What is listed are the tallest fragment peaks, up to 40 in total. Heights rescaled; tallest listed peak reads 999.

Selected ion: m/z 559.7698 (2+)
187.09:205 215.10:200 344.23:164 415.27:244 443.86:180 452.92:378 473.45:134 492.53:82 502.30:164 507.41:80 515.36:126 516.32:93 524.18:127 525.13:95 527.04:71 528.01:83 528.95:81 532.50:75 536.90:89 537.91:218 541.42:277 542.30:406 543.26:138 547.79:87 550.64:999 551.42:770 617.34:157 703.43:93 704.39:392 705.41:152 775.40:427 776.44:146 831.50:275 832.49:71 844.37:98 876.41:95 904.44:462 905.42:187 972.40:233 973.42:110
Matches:
1) DVEASDNIQK: high
PTMs: none | Molecular formula: C45H75N13O20 | Calculated mass: 1117.5251 Da | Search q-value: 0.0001 | Precursor neutral mass: 1117.525 Da | Stretches of unproven order: D1-V2, D6-I8
What each peak is: a2 (187.09), b2 (215.10), b3 (344.23), b4 (415.27), y8-18^2 (443.86), y8^2 (452.92), prec-18^2 (550.64), y5 (617.34), y6 (704.39), y6+i (705.41), y7 (775.40), y7+i (776.44), b8 (844.37), y8 (904.44), y8+i (905.42), b9 (972.40), b9+i (973.42)

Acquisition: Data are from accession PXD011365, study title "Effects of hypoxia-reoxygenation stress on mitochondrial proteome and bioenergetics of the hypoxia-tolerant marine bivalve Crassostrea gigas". Source organism: Magallana gigas. Sample conditions: material: gill mitochondria; extract: phosphoprotein-enriched mitochondrial proteins. Peptides were generated by digestion with trypsin. Low-resolution MS/MS; allow 0.5 m/z on fragment masses.